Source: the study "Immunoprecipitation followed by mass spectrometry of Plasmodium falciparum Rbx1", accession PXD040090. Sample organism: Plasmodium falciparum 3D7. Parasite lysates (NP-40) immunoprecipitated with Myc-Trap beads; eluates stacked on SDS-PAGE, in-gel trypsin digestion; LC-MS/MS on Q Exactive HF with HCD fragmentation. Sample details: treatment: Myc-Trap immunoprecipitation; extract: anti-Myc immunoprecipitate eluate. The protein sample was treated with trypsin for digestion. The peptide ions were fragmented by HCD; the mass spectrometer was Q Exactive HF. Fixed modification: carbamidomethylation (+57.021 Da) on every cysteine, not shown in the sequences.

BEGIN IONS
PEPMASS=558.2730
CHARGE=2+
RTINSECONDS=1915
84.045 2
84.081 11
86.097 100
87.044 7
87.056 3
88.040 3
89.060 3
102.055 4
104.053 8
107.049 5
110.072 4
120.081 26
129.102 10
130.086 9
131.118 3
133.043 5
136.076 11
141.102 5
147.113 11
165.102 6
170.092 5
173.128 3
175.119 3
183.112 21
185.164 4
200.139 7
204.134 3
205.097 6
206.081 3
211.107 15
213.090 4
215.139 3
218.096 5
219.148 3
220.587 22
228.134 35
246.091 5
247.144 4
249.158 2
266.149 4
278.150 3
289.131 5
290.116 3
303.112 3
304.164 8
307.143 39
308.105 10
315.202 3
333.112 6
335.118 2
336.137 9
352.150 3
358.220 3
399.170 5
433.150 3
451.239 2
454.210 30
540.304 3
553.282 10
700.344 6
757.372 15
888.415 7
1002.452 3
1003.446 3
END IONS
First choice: LNMGFVFCK
Estimated confidence: 0.99
Lower-ranked matches: n/a
Mods: only the fixed ones | Elemental formula: C51H78N12O12S2 | Calculated mass: 1114.5304 Da | Error: +1.0 ppm | Matched intensity: 72% | Bond coverage: 8 of 8 | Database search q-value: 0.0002 | Source protein: 60S acidic ribosomal protein P0 (PF3D7_1130200, Q8II61) | Protein positions: 84-92 | Species: Plasmodium falciparum | Precursor neutral mass: 1114.531 Da | Stretches of unproven order: none
Identified fragments: 84.081: K-17 immonium; 86.097: L/I immonium; 87.056: N immonium; 104.053: M immonium; 120.081: F immonium; 129.102: y1-18; 130.086: y1-17; 133.043: C(cam) immonium; 147.113: y1; 200.139: a2; 205.097: GF internal; 211.107: b2-17; 218.096: NM-28 internal; 219.148: FV-28 internal; 228.134: b2; 246.091: NM internal; 247.144: FV internal; 289.131: y2-18; 290.116: y2-17; 303.112: NMG internal; 304.164: GFV internal; 307.143: y2; 308.105: FC internal; 336.137: MGF internal; 399.170: b4-17; 454.210: y3; 553.282: y4; 700.344: y5; 757.372: y6; 888.415: y7; 1002.452: y8